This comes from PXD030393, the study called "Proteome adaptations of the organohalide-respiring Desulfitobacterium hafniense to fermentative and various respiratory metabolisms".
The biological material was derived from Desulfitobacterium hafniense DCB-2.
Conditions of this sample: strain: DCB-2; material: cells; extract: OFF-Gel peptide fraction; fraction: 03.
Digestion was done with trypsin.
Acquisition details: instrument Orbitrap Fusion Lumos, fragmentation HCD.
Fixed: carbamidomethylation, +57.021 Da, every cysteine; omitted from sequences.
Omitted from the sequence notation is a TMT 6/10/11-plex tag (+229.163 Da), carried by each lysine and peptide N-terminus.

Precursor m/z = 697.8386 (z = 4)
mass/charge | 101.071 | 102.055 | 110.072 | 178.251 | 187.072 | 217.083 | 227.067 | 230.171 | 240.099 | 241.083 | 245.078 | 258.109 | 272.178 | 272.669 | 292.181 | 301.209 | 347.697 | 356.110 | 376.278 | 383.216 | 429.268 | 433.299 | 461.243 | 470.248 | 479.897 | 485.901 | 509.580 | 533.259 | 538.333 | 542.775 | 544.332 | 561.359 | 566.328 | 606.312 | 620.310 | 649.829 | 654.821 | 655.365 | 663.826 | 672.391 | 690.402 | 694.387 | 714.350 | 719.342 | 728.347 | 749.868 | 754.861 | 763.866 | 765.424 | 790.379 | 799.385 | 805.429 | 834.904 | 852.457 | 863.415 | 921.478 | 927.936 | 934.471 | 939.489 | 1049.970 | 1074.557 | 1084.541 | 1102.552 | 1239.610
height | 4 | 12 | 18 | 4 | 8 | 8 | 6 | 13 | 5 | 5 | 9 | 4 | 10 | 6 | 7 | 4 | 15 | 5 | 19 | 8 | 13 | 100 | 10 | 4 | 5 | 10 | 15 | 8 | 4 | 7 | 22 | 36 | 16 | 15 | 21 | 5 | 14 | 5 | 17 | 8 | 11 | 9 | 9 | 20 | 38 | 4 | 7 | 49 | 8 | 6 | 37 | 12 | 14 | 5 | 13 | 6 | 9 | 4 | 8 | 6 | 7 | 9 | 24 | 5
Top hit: AQHQASSYHSEAAAGEEDEQGK (almost certain, 99%)
Modifications: only the fixed ones
Chemical formula: C110[13C]8H180N32[15N]2O44
Bond coverage: 21 of 21
Source protein: Superfamily I DNA/RNA helicase (Dhaf_0634, B8FV53)
Protein positions: 866-887
Taxon: Desulfitobacterium hafniense
Neutral mass: 2787.325 Da
Order taken from the database: none
Peak labels: y2 (433.299) | b12(2+) (763.866) | b11(2+) (728.347) | b13(2+) (799.385) | y3 (561.359) | b8 (1102.552) | y3-NH3 (544.332) | b9(2+) (620.310) | b11-H2O(2+) (719.342) | y1 (376.278) | H immonium (110.072) | b10(2+) (663.826) | b3 (566.328) | b4(2+) (347.697) | b12(3+) (509.580) | b10-H2O(2+) (654.821) | b14(2+) (834.904) | b15(2+) (863.415) | b2 (429.268) | cleaved tag (230.171) | y5 (805.429) | E immonium (102.055) | y4 (690.402) | b11(3+) (485.901) | b7-H2O(2+) (461.243) | b8-H2O (1084.541) | internal-ED (245.078) | b16(2+) (927.936) | b4 (694.387) | internal-GE (187.072) | internal-SE (217.083) | y4-H2O (672.391) | b7 (939.489) | b5(2+) (383.216) | b5 (765.424) | b13(3+) (533.259) | b8-H2O(2+) (542.775) | a8 (1074.557) | b12-H2O(2+) (754.861) | b13-H2O(2+) (790.379) | b7-H2O (921.478) | internal-ED-H2O (227.067) | b18(2+) (1049.970) | y3-NH3(2+) (272.669) | b9 (1239.610) | internal-EQ-H2O (240.099) | b6 (852.457) | b7(2+) (470.248) | a3 (538.333) | Q immonium (101.071) | y6 (934.471) | internal-EQ (258.109) | b1 (301.209)